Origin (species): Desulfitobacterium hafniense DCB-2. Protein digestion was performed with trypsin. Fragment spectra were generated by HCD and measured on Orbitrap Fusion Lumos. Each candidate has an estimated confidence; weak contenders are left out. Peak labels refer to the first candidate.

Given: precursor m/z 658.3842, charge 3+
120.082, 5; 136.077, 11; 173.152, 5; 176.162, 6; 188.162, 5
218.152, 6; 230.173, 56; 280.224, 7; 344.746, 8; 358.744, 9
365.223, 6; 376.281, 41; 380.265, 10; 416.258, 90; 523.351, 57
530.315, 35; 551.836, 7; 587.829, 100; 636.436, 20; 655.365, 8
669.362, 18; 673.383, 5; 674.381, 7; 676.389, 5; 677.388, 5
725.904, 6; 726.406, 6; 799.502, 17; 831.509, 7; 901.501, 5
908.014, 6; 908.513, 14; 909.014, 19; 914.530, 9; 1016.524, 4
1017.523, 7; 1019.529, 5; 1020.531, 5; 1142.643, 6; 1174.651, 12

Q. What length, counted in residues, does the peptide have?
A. Number of residues: 10.

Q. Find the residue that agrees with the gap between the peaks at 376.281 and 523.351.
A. The gap amounts to 147.070; the matching residue is phenylalanine (F) at residue mass 147.068.

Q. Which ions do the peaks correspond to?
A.
y1 +K[+229.1629]	376.281
y2 +F	523.351
y3 +L	636.436
y4 +Y	799.502
y5 +D	914.530
y7 +LD	1142.643
b2²⁺ +[+229.1629]-K[+229.1629]E	358.744
b3 +D	831.509
b3²⁺	416.258
b5²⁺ +LD	530.315
b6 +D	1174.651
b6²⁺	587.829
b7²⁺ +Y	669.362
b8²⁺ +L	725.904
F immonium	120.082
Y immonium	136.077
cleaved tag	230.173
b8²⁺ 13C	726.406

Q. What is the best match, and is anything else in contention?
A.
1. [+229.1629]-K[+229.1629]EDLDDYLFK[+229.1629] - 0.99

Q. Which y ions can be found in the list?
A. y1, y2, y3, y4, y5 and y7.

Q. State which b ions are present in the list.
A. b2, b3, b5, b6, b7 and b8.